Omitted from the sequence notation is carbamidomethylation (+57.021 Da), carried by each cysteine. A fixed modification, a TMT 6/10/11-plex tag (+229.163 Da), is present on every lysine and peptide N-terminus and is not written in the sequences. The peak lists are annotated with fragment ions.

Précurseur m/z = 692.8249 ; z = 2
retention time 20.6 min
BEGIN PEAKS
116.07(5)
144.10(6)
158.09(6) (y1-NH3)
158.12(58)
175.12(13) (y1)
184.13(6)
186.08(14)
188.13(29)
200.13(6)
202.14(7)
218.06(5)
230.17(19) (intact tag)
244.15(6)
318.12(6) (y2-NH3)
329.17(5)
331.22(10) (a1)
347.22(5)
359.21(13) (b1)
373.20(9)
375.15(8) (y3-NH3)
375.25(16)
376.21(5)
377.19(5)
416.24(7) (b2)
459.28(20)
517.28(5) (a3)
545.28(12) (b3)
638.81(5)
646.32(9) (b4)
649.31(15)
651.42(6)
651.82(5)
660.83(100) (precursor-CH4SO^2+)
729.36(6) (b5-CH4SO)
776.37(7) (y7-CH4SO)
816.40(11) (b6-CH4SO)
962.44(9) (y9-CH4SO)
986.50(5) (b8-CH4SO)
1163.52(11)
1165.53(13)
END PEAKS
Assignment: EGETM(+15.99)SLGCR
Posterior probability: 99%
PTMs: oxidation on M5 | Chemical formula: C51[13C]4H94N15[15N]O21S2 | Monoisotopic mass: 1383.6325 Da | Error: +2.0 ppm | Backbone bonds with an ion: 5 of 9 | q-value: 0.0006 | Protein: Myomesin-1 (Myom1, Q62234) | Measured neutral mass: 1383.635 Da

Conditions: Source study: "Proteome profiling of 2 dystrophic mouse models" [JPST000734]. The sample derives from Mus musculus. Conditions of this sample: strain: C57BL/6 background; material: tibialis anterior muscle; health: mixed: healthy and Duchenne muscular dystrophy models; time: 16 weeks of age; multiplexed genotypes: wild type, mdx, mdx52 (3 mice each); fraction: IEF fraction 44. Peptides were produced with trypsin as the protease. Precursors were fragmented using HCD; instrument: Q Exactive.